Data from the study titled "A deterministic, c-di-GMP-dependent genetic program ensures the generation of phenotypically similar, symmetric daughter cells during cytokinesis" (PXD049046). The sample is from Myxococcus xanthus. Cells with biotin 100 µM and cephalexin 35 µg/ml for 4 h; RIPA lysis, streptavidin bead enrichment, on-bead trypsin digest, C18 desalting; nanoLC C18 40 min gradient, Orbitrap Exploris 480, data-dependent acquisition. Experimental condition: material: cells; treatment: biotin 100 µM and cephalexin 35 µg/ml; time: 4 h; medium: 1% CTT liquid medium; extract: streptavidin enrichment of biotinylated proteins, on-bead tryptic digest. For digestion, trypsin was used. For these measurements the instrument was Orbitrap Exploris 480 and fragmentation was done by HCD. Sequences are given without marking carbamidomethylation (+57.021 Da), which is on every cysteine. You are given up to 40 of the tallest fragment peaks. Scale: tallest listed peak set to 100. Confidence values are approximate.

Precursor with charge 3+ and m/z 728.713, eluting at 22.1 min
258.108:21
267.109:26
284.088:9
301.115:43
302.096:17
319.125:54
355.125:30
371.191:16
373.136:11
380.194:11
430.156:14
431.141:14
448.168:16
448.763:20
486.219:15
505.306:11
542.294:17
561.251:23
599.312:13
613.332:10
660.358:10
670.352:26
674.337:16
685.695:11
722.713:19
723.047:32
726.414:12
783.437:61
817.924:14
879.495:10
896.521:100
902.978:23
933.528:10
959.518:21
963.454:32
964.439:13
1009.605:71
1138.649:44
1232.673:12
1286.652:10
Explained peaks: 267.11 [b(2)], 380.19 [b(3)], 722.71 [p-H2O+++], 723.05 [p-NH3+++], 817.92 [y(14)++], 902.98 [y(16)++], 959.52 [y(17)++]
Likeliest peptide: EHLGLPDRDDVKEGVITYK
Match confidence: tentative
Precursor neutral mass: 2183.117 Da